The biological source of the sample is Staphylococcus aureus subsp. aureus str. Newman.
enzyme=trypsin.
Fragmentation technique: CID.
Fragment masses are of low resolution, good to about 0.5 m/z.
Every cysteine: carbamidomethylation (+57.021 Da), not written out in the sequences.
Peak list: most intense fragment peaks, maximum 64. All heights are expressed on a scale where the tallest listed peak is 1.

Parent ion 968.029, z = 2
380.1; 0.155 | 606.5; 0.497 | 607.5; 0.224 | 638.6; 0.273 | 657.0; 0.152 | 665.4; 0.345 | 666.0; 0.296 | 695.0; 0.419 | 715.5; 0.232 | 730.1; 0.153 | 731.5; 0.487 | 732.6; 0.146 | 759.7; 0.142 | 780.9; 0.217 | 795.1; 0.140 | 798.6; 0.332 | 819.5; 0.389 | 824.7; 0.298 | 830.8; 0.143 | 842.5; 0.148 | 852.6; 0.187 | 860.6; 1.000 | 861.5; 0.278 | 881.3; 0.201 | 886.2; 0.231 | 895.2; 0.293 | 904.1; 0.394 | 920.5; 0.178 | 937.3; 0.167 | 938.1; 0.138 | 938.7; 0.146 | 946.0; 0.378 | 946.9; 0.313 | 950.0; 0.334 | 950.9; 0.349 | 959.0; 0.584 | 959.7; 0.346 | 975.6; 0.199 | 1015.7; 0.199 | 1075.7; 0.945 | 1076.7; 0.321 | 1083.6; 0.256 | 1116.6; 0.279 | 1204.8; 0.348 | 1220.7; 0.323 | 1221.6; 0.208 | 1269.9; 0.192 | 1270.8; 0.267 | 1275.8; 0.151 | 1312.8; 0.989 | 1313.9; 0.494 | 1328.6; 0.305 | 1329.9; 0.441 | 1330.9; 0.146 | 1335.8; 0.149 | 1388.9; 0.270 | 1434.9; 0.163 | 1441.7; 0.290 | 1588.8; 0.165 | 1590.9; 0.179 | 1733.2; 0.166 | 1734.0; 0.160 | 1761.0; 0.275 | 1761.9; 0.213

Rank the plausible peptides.
LIIHEPTRDEAIMAGIR - 0.99

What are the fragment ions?
606.5 = b5, 607.5 = b5 M+1, 638.6 = b11²⁺, 665.4 = y12²⁺, 695.0 = b12²⁺, 730.1 = y13²⁺, 731.5 = y7, 732.6 = y7 M+1, 798.6 = y14²⁺, 824.7 = b15²⁺, 842.5 = y8-H2O, 860.6 = y8, 861.5 = y8 M+1, 881.3 = b16²⁺, 959.0 = precursor-H2O²⁺, 975.6 = y9, 1075.7 = b9, 1076.7 = b9 M+1, 1204.8 = b10, 1275.8 = b11, 1312.8 = y12-NH3, 1313.9 = y12-NH3 M+1, 1329.9 = y12, 1330.9 = y12 M+1, 1388.9 = b12, 1441.7 = y13-NH3, 1590.9 = b14, 1761.0 = b16, 1761.9 = b16 M+1

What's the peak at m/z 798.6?
Ion y14²⁺ is the peak at m/z 798.6: the last 14 residues (HEPTRDEAIMAGIR), charge 2+.

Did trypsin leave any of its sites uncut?
Yes: after R8 (1 in all).

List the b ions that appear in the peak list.
b5, b9, b10, b11, b12, b14, b15 and b16.

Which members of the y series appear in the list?
y7, y8, y9, y12, y13 and y14.